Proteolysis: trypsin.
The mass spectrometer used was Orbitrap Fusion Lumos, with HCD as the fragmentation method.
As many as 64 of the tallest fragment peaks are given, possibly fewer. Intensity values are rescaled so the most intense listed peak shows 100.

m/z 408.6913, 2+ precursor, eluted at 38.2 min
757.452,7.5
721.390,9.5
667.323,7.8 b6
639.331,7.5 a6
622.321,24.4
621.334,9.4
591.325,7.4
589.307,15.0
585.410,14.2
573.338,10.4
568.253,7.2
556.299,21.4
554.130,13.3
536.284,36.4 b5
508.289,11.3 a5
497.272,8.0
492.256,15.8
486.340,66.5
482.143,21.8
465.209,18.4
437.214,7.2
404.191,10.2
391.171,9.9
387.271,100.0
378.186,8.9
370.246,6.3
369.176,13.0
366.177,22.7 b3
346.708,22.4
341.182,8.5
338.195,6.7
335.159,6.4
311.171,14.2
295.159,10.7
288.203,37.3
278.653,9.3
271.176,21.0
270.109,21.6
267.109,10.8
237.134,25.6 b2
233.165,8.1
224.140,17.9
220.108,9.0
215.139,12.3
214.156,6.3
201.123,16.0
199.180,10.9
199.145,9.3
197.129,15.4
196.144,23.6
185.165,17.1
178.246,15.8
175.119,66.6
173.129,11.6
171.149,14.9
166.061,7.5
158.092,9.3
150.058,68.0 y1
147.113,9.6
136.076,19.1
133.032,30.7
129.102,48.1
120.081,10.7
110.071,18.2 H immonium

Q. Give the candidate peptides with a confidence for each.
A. VHELGMM - 0.85; or none of these - 0.15

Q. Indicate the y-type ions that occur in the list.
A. y1.

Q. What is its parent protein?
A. Heterodisulfide reductase, C subunit (Moth_1196, Q2RJ79), residues 127 to 133; number of other genes with the same peptide: 1.

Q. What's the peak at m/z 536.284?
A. The peak at m/z 536.284 is b5: the first 5 residues (VHELG), charge 1+.

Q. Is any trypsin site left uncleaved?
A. No missed sites.